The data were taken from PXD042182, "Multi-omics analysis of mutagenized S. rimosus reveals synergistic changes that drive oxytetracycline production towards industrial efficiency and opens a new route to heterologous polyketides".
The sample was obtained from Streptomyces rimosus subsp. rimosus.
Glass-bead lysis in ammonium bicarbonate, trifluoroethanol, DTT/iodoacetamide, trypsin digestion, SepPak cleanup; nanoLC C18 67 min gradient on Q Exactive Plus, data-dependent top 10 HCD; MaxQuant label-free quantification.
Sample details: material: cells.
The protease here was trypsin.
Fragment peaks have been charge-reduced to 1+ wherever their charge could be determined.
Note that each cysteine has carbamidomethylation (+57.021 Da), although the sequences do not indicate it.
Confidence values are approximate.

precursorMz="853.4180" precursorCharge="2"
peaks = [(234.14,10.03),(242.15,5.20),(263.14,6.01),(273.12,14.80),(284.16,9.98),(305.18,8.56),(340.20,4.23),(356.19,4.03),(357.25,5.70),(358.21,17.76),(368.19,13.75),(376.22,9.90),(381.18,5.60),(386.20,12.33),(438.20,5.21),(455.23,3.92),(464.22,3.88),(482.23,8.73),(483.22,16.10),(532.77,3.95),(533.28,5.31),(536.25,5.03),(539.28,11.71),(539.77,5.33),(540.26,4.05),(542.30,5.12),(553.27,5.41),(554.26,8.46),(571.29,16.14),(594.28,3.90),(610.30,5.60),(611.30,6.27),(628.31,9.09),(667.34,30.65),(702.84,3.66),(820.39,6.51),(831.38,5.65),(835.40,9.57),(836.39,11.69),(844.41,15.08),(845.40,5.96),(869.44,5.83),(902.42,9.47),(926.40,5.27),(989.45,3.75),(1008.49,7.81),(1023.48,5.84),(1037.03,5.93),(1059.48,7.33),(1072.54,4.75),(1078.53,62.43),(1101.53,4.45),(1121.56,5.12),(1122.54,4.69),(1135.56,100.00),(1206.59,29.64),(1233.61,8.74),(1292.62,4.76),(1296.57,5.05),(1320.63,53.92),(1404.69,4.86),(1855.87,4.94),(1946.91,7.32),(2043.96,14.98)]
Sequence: SGAGLNAGPQWGAYAASK
Confidence in the match: high, 99%
Other possibilities: none
Elemental formula: C75H112N22O24
Calculated mass: 1704.8220 Da
Backbone bonds with an ion: 10 of 17
Protein: Oxidoreductase (SRIMR7_11770, A0ABY3YYB3)
Position in protein: 131-148
Taxon: Streptomyces rimosus
Neutral mass: 1704.821 Da
Order taken from the database: S1-G4, P9-W11, G12-A13, S17-K18
Peaks accounted for: 234.14 -> y2, 242.15 -> int(AGL), 273.12 -> b4, 305.18 -> y3, 356.19 -> int(AGLN), 358.21 -> y4-H2O, 368.19 -> b5-H2O, 376.22 -> y4, 386.20 -> b5, 482.23 -> b6-H2O, 483.22 -> b6-NH3, 539.28 -> y5, 539.77 -> y10^2, 553.27 -> b7-H2O, 554.26 -> b7-NH3, 571.29 -> b7, 610.30 -> b8-H2O, 628.31 -> b8, 667.34 -> y7, 835.40 -> b10-H2O, 836.39 -> b10-NH3, 844.41 -> precursor-H2O^2, 1078.53 -> y10, 1135.56 -> y11, 1206.59 -> y12, 1320.63 -> y13